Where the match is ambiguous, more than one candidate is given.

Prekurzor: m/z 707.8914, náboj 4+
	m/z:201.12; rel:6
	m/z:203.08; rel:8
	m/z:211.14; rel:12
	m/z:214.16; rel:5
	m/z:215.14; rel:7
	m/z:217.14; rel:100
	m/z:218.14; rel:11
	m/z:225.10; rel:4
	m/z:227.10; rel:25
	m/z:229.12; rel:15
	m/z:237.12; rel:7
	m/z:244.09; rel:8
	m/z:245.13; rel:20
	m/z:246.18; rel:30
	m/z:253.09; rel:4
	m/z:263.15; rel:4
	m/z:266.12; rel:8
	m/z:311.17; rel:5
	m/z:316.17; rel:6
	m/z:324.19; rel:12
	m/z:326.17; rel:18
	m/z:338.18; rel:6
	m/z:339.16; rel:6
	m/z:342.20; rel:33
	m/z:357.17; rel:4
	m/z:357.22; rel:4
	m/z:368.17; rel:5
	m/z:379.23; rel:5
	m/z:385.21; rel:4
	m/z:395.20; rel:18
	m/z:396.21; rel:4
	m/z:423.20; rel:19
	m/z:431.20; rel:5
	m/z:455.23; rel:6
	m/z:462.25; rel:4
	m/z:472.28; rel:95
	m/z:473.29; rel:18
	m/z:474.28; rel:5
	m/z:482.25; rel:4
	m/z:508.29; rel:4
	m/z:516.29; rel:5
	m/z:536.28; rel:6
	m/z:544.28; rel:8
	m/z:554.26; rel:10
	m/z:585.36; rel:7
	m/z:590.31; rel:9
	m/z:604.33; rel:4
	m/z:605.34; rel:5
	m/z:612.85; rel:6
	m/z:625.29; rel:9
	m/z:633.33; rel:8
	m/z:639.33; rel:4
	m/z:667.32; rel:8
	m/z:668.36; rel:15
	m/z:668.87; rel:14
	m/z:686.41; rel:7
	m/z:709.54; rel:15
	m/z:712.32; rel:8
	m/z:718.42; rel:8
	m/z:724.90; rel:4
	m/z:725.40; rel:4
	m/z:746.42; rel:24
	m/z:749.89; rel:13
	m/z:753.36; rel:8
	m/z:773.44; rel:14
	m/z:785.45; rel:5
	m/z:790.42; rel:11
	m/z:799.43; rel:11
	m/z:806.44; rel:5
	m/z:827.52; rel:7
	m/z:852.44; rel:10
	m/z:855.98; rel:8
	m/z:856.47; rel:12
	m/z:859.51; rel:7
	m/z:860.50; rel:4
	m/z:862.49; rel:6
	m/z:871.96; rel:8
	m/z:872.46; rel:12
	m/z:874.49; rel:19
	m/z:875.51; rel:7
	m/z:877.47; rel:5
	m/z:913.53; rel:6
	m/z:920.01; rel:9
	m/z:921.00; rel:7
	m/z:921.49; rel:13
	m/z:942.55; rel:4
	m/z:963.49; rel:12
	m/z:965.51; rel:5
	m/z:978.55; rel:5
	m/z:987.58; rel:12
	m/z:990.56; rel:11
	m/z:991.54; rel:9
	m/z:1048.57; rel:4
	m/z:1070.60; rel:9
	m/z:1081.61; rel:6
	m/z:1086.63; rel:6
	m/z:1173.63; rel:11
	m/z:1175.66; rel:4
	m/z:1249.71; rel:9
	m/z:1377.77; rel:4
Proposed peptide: MIGLDHPLIPVQHQYVITSTIPEVK
Estimated probability: 99%
Other candidates: none found
Formula: C130H210N32O36S
Calculated mass: 2827.5306 Da
Explained intensity: 44%
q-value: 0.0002
Organism: Rattus norvegicus
Residues whose order the peaks leave open: M1-I2, G3-H6, P7-L8, P10-H13, P22-E23, V24-K25
What each peak is: y2+ = 246.18, y4+ = 472.28, y5+ = 585.36, y6+ = 686.41, y7+ = 773.44, y8+ = 874.49, y9+ = 987.58, y10+ = 1086.63, y11+ = 1249.71, y12+ = 1377.77, y16++ = 920.01, y19++ = 1081.61, b2+ = 245.13, b6+ = 667.32, b8+ = 877.47, b9+ = 990.56, b14++ = 790.42, b15++ = 871.96, b16++ = 921.49, y3-H2O+ = 357.22, y8-H2O+ = 856.47, a2+ = 217.14, a6+ = 639.33, int(PEV) = 326.17, int(GLDH) = 423.20, int(PVQH) = 462.25, int(PVQHQ) = 590.31, b15++ 13C = 872.46

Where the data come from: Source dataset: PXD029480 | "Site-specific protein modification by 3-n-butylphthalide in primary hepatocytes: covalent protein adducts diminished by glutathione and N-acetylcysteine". Sample origin: Rattus norvegicus. Proteins were digested with trypsin. Spectra from Q Exactive HF-X.